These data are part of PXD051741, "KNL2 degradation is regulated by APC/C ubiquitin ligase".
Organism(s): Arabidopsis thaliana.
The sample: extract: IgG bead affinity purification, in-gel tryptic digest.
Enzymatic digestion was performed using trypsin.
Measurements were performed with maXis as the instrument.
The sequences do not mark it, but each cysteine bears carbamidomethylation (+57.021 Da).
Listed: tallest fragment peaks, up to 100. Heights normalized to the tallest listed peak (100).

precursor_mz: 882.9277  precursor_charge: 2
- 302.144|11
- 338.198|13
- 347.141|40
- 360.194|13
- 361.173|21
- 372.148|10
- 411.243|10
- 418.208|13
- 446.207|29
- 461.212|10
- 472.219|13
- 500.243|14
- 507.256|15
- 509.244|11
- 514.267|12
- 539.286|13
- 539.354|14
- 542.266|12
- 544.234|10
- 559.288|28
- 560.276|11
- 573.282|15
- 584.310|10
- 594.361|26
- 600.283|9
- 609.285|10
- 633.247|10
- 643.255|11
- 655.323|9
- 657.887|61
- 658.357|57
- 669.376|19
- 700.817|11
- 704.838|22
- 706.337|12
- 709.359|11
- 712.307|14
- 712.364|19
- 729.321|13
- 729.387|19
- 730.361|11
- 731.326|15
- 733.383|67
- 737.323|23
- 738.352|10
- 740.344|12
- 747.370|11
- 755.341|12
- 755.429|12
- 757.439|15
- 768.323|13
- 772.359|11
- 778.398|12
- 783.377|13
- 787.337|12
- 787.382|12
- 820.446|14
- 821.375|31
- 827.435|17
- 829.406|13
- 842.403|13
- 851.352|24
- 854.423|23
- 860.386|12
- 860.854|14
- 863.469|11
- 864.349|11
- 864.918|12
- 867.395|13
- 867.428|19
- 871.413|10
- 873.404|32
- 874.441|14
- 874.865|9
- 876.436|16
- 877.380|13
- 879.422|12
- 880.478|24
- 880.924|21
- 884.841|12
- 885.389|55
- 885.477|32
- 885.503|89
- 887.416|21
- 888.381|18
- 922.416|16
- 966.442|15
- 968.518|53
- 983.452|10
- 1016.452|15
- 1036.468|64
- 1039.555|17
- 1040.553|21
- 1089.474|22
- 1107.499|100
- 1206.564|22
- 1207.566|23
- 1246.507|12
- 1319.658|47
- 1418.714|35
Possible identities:
  AQM(+15.99)VLVANTSSSNGDVR: secure, 99%
Mods: oxidation on M3
Formula: C70H121N23O28S
Monoisotopic mass: 1763.8472 Da
Precursor mass error: -3.6 ppm
Backbone bonds with an ion: 9 of 16
Order not fixed by the main ion series: A1-Q2, N13-R17
Peaks accounted for:
347.14,b3
360.19,int(M(+15.99)VL)
418.21,a4
446.21,b4
542.27,b5-NH3
559.29,b5
560.28,y5
594.36,b6-CH4SO
658.36,b6
712.36,b7-NH3
729.39,b7
783.38,y15²⁺
821.38,y8
922.42,y9
1036.47,y10
1089.47,y11-H2O
1107.50,y11
1206.56,y12
1207.57,y12+i
1319.66,y13
1418.71,y14